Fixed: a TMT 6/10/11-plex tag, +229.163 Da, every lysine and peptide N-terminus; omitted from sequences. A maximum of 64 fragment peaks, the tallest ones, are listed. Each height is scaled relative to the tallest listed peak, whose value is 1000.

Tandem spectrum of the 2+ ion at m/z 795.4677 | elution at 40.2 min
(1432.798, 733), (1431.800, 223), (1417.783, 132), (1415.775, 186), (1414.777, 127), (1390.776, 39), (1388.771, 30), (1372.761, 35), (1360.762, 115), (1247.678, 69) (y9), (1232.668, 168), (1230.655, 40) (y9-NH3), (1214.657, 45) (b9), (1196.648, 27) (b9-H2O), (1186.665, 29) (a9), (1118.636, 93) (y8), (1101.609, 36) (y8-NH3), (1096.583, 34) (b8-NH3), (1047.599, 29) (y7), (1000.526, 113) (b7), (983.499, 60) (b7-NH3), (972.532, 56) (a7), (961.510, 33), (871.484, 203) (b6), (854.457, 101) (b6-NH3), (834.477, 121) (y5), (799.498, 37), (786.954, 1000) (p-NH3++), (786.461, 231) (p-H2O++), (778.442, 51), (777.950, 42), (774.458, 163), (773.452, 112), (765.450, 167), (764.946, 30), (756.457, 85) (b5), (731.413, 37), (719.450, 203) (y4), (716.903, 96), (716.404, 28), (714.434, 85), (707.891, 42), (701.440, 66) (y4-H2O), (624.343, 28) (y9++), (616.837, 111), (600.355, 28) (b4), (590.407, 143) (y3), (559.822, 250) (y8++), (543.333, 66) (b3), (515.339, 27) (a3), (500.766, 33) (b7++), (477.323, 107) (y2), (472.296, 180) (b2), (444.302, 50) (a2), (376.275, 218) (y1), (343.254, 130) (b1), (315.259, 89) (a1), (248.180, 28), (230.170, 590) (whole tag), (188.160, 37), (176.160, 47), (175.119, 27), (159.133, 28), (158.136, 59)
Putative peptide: LEAGRDELTK [99%]
Modifications: only the fixed ones
Elemental formula: C63[13C]8H122N16[15N]2O22
Theoretical neutral mass: 1588.9190 Da
Error: +1.2 ppm
Bond coverage: 9 of 9
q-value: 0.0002
Protein match: Short stop, isoform H (shot, A1Z9J3)
Taxon: Drosophila melanogaster
Measured neutral mass: 1588.921 Da
Stretches of unproven order: none

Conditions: The sample derives from Drosophila melanogaster. The sample: run type: fraction series; strain: w1118; material: thorax (skeletal muscle), male; mixed conditions: age 1 week and 8 weeks; fraction: 12. The digestion used trypsin. Fragmentation by HCD; spectra measured on Orbitrap Fusion.